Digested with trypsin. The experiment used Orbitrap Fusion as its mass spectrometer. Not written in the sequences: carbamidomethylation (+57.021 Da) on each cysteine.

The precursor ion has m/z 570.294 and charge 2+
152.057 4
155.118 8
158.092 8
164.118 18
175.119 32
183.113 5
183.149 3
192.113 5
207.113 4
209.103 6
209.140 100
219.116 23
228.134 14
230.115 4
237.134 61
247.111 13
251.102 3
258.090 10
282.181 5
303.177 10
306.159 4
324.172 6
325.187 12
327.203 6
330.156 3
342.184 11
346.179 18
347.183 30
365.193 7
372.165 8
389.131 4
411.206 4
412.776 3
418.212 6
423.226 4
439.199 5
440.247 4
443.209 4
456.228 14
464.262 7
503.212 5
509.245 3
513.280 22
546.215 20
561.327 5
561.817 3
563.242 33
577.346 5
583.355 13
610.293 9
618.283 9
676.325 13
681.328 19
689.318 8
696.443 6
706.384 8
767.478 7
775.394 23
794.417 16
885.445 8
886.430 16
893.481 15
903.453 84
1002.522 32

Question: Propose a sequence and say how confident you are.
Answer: HVQVIPCMR
Match probability: 99%

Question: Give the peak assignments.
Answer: {"y1-NH3": 158.092, "y1": 175.119, "a2": 209.140, "int VQ": 228.134, "b2": 237.134, "int PC": 258.090, "y2": 306.159, "int VQV": 327.203, "y5-NH3^2+": 330.156, "b3-H2O": 347.183, "b3": 365.193, "int PCM": 389.131, "b4": 464.262, "y4-NH3": 546.215, "y4": 563.242, "b5": 577.346, "y5": 676.325, "y6": 775.394, "y7-NH3": 886.430, "y7": 903.453, "y8": 1002.522}

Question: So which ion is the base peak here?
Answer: The annotation at m/z 209.140 is a2, which stands for the first 2 residues (HV), charge 1+, minus CO.

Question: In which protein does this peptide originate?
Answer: DNA primase (dnaG, Q5LSL8, Ruegeria pomeroyi), residues 541 to 549.

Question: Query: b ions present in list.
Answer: b2, b3, b4 and b5.

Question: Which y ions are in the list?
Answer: y1, y2, y4, y5, y6, y7 and y8.